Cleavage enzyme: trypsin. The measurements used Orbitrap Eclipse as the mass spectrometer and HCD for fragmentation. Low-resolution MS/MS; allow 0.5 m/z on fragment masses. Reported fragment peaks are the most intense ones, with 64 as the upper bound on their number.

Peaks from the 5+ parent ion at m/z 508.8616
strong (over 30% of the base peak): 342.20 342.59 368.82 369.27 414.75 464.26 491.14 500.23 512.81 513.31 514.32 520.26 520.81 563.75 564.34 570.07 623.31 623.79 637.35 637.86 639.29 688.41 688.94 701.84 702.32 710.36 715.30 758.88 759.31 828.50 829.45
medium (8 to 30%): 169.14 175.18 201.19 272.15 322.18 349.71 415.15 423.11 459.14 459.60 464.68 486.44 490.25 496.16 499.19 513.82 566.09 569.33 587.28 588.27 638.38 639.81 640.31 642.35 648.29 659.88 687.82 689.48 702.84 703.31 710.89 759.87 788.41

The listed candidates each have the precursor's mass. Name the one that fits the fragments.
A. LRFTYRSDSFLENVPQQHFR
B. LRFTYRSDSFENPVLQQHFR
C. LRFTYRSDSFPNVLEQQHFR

Result: B, LRFTYRSDSFENPVLQQHFR. Count of matched b and y ions: 12 for A, 17 for B and 10 for C.

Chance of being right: 99%
Fragment ions: 175.18 -> y1, 322.18 -> y2, 459.14 -> y3, 587.28 -> y4, 715.30 -> y5, 828.50 -> y6, 520.26 -> b8(2+), 563.75 -> b9(2+), 637.35 -> b10(2+), 701.84 -> b11(2+), 758.88 -> b12(2+), 569.33 -> y4-H2O